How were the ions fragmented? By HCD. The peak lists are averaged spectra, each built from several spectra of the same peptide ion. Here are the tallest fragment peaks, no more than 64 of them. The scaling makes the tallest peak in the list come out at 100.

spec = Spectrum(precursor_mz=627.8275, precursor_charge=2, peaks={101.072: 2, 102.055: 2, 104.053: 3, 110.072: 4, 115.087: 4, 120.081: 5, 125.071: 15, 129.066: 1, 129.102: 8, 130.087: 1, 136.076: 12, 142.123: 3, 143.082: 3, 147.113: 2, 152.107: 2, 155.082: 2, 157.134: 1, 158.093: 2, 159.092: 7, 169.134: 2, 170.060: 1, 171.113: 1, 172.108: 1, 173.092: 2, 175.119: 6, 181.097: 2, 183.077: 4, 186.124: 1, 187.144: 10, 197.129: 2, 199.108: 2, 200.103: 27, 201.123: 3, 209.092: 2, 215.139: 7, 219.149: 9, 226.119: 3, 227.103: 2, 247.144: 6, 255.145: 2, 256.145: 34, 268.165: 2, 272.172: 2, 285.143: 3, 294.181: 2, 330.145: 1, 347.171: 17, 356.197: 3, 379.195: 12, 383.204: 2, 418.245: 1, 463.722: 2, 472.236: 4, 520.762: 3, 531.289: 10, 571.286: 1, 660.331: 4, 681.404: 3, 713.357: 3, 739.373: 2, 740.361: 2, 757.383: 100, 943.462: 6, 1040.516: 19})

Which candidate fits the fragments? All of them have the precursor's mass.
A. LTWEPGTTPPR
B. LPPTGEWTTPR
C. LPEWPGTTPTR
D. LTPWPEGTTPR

LTPWPEGTTPR, labeled D.

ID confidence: 99%
Assignments:
mz,ion
102.06,immonium E
158.09,y1-NH3
159.09,immonium W
171.11,int TP-CO
175.12,y1
181.10,int TP-H2O
187.14,a2
197.13,b2-H2O
199.11,int TP
209.09,int PE-H2O
215.14,b2
227.10,int PE
255.15,y2-NH3
272.17,y2
294.18,b3-H2O
356.20,y3-NH3
379.20,y7^2+
463.72,y8-NH3^2+
472.24,y8^2+
520.76,y9^2+
531.29,y5
571.29,y10^2+
660.33,y6
739.37,y7-H2O
740.36,y7-NH3
757.38,y7
943.46,y8
1040.52,y9